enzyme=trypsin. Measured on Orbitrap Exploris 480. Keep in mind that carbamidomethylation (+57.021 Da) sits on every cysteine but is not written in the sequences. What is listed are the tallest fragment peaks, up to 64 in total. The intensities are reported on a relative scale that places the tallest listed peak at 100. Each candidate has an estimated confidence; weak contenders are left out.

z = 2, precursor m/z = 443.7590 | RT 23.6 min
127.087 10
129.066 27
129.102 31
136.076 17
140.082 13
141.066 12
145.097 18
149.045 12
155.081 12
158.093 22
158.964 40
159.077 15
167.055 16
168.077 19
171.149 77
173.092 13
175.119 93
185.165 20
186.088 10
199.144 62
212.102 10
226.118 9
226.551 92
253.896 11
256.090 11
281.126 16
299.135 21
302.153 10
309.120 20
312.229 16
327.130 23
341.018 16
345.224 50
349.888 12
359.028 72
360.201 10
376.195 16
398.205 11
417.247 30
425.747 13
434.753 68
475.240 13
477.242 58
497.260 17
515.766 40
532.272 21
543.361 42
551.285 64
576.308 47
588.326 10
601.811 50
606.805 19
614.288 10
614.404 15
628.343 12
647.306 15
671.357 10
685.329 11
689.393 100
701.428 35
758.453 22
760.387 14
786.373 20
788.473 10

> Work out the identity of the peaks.
y1 (175.119) | y3 (345.224) | y5 (543.361) | y6 (614.404) | y7 (701.428) | y8 (758.453) | b2 (186.088) | b2-H2O (168.077) | b3-NH3 (256.090) | b4-NH3 (327.130) | a2 (158.093) | parent-H2O++ (434.753)

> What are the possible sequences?
QGSAVVGLR (firm)
Another precursor seems to contribute: VVLVTGGSR (2+, m/z 444.27): b2 (199.144) | b3 (312.229) | y4 (376.195) | y5 (477.242) | y6 (576.308) | y7 (689.393)